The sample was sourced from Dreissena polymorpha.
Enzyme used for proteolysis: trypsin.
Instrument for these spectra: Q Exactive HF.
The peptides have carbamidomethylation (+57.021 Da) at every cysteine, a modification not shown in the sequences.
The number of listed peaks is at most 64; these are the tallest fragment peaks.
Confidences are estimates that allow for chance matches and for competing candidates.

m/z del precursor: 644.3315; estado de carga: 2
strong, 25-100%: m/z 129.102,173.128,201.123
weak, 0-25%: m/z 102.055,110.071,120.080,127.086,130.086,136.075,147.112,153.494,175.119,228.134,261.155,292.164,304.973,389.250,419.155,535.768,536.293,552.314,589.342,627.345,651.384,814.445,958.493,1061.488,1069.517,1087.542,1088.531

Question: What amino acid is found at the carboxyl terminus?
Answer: Lysine, K.

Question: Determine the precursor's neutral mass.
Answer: 1286.648 Da, obtained as 2 × (m/z − 1.00728).

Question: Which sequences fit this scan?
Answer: SIEGSYVYKGGK
How sure: firm, 99%
Other contenders: nothing close

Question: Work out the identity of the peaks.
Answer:
147.112	y1
261.155	y3
389.250	y4
552.314	y5
651.384	y6
814.445	y7
958.493	y9
1087.542	y10
201.123	b2
129.102	y1-H2O
130.086	y1-NH3
173.128	a2
292.164	internal YK
102.055	imm. E
136.075	imm. Y

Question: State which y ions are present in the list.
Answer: y1, y3, y4, y5, y6, y7, y9 and y10.

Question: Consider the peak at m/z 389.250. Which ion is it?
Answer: m/z 389.250 is y4: the last 4 residues (KGGK), charge 1+.

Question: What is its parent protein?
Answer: Rab GDP dissociation inhibitor (DPMN_121140, A0A9D4GSZ6), residues 104 to 115.